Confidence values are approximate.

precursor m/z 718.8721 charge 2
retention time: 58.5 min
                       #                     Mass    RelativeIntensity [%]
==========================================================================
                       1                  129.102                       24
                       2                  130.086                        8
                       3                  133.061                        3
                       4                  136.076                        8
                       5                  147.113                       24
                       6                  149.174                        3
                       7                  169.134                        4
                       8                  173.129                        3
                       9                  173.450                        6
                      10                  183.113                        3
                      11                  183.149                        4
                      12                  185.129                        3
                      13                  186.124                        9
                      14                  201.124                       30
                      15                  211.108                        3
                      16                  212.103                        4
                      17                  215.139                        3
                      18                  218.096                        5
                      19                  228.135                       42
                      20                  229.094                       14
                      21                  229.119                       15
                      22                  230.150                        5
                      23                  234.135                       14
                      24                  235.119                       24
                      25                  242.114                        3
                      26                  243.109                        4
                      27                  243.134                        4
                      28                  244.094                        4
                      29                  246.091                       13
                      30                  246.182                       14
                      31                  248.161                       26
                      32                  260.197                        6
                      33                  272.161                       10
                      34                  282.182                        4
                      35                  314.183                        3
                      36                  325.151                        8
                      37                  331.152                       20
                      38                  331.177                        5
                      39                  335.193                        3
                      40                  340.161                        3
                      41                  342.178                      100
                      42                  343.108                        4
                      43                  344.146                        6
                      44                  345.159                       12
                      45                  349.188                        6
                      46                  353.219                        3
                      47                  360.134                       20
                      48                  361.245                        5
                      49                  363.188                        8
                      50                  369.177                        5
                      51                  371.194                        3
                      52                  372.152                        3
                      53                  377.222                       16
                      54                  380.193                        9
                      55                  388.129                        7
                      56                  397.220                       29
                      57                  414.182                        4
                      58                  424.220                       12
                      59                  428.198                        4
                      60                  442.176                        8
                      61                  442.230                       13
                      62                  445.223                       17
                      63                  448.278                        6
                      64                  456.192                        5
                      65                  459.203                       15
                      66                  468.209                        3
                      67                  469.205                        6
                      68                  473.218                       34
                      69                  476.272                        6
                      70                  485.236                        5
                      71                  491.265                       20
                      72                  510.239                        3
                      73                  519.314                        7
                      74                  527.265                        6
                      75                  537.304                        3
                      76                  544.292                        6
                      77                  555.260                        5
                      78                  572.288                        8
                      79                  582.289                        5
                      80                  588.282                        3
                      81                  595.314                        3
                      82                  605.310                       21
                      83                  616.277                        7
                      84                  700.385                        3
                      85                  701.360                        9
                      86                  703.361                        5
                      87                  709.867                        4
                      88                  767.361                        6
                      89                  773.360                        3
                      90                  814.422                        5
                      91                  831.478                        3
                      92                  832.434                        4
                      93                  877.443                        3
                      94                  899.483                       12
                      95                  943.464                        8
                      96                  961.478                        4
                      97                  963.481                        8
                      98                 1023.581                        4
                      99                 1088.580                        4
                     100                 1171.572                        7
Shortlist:
#1 HPNQELIEIDTK [near certain, 99%]
Modified residues: none
Calculated monoisotopic mass: 1435.7307 Da
Precursor error: -0.7 ppm
Bond coverage: 8 of 11
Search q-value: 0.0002
Source protein: ATP-dependent Clp protease ATP-binding subunit ClpX (clpX, Q8RHJ9)
Order taken from the database: H1-P2, Q4-E5
Interpreted peaks: 147.11: y1, 248.16: y2, 363.19: y3, 476.27: y4, 605.31: y5, 831.48: y7, 1088.58: y9, 235.12: b2, 832.43: b7, 961.48: b8, 129.10: y1-H2O, 130.09: y1-NH3, 230.15: y2-H2O, 588.28: y5-NH3, 700.39: y6-H2O, 331.15: b3-H2O, 814.42: b7-H2O, 943.46: b8-H2O, 1171.57: b10-H2O, 709.87: parent-H2O++, 340.16: int(PNQ), 371.19: int(QEL), 372.15: int(NQE), 469.21: int(PNQE), 485.24: int(NQEL), 582.29: int(PNQEL)

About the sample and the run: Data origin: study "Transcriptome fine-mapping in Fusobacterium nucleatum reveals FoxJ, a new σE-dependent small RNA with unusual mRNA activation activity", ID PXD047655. In terms of species, the sample is from Fusobacterium nucleatum subsp. nucleatum ATCC 23726. Protease: trypsin. Instrument: Orbitrap Fusion; fragmentation: HCD.